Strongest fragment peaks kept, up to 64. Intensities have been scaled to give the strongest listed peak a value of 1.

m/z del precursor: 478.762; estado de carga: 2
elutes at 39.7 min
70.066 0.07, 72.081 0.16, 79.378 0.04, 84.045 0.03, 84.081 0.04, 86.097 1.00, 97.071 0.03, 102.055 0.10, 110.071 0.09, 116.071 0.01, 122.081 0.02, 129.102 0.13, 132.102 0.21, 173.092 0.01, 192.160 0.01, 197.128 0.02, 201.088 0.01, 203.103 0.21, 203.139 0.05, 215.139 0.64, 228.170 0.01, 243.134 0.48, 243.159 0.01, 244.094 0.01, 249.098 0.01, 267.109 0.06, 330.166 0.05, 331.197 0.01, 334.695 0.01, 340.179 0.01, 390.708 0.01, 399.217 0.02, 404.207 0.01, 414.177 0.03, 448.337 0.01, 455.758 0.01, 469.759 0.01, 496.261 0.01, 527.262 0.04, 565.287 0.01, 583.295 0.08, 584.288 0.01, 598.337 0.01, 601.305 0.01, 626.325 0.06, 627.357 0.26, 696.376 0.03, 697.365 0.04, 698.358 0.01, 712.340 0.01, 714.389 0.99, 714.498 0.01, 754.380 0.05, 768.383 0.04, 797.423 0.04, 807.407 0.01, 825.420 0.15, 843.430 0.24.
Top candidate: LESPRGNAL
Conf.: 99%
Also possible: n/a
Theoretical neutral mass: 955.5087 Da
Observed mass: 955.509 Da
Peak labels: imm P (70.066); imm E-H2O (84.045); imm L/I (86.097); imm E (102.055); y1 (132.102); y2 (203.139); a2 (215.139); b2 (243.134); b3 (330.166); b8-H2O^2 (404.207); p-H2O^2 (469.759); internal-PRGNA (496.261); y6 (627.357); y7-H2O (696.376); y7-NH3 (697.365); y7 (714.389); b7 (754.380); a8 (797.423); b8-H2O (807.407); b8 (825.420); y8 (843.430)

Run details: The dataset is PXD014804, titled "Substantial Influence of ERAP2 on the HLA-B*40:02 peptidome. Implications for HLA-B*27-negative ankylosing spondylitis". The sample was obtained from Homo sapiens. Sample details: strain: HMy2.C1R transfected with HLA-B*40:02; material: B lymphoblastoid cells; extract: HLA class I-bound peptides (W6/32 immunoaffinity, acid elution). No protease digestion was performed before the peptides were measured. Fragment spectra were generated by HCD and measured on Q Exactive.